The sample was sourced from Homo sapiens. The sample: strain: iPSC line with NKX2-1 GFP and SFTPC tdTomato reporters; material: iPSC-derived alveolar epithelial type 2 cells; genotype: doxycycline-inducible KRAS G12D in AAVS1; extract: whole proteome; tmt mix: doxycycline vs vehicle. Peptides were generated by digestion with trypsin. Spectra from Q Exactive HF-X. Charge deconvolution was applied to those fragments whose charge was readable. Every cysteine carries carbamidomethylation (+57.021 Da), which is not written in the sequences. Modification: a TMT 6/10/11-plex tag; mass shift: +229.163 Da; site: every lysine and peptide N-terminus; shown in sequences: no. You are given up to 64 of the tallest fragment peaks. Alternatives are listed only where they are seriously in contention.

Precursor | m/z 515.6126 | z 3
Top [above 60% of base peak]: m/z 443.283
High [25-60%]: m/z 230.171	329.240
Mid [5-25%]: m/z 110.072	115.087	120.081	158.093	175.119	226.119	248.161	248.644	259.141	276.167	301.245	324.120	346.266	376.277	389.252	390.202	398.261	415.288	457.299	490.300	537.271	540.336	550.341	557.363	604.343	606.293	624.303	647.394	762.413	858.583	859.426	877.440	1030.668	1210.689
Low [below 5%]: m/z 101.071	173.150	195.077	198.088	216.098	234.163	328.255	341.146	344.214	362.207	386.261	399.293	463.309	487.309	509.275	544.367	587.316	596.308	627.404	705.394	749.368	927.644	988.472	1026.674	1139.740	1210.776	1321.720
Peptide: VNPQDGTNTLTR - firm
Calculated monoisotopic mass: 1543.8157 Da
Precursor mass error: +0.2 ppm
Bond coverage: 11 of 11
From protein: Histone-lysine N-methyltransferase EHMT1 (EHMT1, Q9H9B1)
Taxon: Homo sapiens
Ions assigned:
imm(Q) 101.07
y1-NH3 158.09
y1 175.12
int. TN-H2O 198.09
int. TN 216.10
int. PQ 226.12
tag ion 230.17
y2-NH3 259.14
y2 276.17
a1 301.25
b1 329.24
int. PQD 341.15
y3 389.25
a2 415.29
b2 443.28
y4 490.30
b3 540.34
y5-NH3 587.32
y5 604.34
y6 705.39
y7 762.41
y8-H2O 859.43
y8 877.44
y9-NH3 988.47